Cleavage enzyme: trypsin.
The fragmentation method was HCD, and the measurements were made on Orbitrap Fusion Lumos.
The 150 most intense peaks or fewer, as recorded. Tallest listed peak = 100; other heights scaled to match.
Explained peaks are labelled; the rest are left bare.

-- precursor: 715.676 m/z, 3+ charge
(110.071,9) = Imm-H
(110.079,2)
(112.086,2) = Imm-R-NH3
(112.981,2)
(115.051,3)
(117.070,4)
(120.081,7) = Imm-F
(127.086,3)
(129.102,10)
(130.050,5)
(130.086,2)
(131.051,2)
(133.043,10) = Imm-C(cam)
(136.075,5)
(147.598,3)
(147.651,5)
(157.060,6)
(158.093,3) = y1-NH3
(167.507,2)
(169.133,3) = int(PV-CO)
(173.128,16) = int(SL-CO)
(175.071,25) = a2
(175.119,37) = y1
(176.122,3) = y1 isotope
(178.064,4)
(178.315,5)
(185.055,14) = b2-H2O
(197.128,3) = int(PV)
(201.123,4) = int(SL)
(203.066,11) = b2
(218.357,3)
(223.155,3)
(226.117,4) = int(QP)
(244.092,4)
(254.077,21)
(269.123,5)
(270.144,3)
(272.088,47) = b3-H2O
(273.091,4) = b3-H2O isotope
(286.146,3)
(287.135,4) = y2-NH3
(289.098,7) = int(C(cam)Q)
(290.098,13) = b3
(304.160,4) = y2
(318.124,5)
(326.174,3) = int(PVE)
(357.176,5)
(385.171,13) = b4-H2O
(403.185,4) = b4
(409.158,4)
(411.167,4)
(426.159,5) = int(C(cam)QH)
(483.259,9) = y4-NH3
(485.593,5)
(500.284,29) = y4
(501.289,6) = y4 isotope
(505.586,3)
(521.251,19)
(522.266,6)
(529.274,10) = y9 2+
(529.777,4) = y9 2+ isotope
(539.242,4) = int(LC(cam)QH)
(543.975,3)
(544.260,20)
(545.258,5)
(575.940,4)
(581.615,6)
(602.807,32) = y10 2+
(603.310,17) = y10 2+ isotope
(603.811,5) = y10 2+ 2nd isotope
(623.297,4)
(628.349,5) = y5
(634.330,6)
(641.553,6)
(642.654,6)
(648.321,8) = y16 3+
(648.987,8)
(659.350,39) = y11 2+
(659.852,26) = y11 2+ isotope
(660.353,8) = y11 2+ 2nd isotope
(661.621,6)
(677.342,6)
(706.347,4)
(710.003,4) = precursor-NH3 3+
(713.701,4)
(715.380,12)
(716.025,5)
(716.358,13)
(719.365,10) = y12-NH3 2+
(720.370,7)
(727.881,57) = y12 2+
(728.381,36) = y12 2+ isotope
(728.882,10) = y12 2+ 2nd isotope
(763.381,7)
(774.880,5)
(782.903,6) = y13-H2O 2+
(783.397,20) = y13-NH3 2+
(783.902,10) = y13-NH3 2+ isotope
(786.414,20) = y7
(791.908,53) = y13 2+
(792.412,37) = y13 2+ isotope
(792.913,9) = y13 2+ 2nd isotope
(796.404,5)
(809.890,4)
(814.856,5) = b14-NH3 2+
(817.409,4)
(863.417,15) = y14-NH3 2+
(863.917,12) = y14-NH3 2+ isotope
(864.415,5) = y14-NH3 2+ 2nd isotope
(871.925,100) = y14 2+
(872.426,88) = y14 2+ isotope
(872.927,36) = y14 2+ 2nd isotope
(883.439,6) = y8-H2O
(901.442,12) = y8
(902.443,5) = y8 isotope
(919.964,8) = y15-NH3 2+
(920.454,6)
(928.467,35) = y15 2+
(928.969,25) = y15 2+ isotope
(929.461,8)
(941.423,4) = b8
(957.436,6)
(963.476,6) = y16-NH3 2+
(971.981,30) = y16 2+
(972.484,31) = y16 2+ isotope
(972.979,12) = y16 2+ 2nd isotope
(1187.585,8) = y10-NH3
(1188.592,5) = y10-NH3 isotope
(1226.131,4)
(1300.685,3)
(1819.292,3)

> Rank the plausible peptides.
{"DSSLC(cam)QHLFRDASQPVER": "confident"}